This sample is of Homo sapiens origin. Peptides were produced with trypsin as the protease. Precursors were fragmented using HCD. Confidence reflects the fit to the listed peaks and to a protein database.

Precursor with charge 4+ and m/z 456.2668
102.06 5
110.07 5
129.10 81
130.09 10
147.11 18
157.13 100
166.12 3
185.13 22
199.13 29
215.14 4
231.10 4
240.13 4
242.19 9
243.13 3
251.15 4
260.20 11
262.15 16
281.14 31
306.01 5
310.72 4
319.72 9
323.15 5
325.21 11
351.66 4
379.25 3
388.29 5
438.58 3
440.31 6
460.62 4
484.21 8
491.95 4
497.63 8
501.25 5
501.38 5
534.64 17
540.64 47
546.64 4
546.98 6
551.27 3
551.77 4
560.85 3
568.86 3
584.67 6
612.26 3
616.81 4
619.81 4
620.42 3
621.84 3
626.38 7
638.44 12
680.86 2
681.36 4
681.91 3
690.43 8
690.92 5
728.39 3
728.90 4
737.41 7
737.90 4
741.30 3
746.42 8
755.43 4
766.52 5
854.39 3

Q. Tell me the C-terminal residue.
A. That is lysine (K).

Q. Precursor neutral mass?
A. Multiplying (m/z − 1.00728) by 4 gives a neutral mass of 1821.038 Da.

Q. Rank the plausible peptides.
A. AIEEKDQEIKHLKLK
Conf.: firm, 99%

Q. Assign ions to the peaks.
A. 147.11 [y1 +K], 260.20 [y2 +L], 388.29 [y3 +K], 501.38 [y4 +L], 638.44 [y5 +H], 319.72 [y5(2+)], 766.52 [y6 +K], 440.31 [y7(2+) +I], 568.86 [y9(2+) +QE], 626.38 [y10(2+) +D], 460.62 [y11(3+) +K], 546.64 [y13(3+) +EE], 185.13 [b2 +AI], 129.10 [y1-H2O], 130.09 [y1-NH3], 242.19 [y2-H2O], 681.91 [y11-NH3(2+)], 157.13 [a2], 379.25 [int IKH], 102.06 [imm E], 110.07 [imm H], 546.98 [y13(3+) iso1]

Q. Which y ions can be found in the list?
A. y1, y2, y3, y4, y5, y6, y7, y9, y10, y11 and y13.

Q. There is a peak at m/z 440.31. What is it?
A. m/z 440.31 corresponds to y7(2+), i.e. the last 7 residues (IKHLKLK), charge 2+.